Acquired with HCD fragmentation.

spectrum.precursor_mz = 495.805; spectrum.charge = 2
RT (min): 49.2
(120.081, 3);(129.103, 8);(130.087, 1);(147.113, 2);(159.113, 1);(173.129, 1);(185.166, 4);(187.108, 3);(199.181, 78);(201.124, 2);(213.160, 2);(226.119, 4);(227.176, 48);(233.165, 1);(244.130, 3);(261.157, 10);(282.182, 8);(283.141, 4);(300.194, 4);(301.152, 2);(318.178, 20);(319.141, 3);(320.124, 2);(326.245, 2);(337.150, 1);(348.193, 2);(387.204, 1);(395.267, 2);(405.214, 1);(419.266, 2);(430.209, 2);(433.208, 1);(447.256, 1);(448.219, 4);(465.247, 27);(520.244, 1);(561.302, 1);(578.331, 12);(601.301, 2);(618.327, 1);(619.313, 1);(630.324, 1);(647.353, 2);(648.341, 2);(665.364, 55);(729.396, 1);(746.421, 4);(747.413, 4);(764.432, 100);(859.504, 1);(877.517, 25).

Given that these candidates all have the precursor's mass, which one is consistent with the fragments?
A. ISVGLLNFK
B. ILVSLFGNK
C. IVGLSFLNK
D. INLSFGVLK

B: ILVSLFGNK. Number of matched b and y ions: 5 for A, 10 for B, 4 for C and 3 for D.

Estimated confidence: 99%
Interpreted peaks: 120.081 imm F; 129.103 y1-H2O; 130.087 y1-NH3; 147.113 y1; 159.113 internal VS-CO; 173.129 internal SL-CO; 185.166 internal LV-CO; 187.108 internal VS; 199.181 a2; 201.124 internal SL; 213.160 internal LV; 227.176 b2; 244.130 y2-NH3; 261.157 y2; 282.182 internal LVS-H2O; 300.194 internal LVS; 301.152 y3-NH3; 318.178 y3; 319.141 internal FGN; 326.245 b3; 348.193 internal SLF; 395.267 b4-H2O; 405.214 internal SLFG; 448.219 y4-NH3; 465.247 y4; 561.302 y5-NH3; 578.331 y5; 647.353 y6-H2O; 648.341 y6-NH3; 665.364 y6; 746.421 y7-H2O; 747.413 y7-NH3; 764.432 y7; 859.504 y8-H2O; 877.517 y8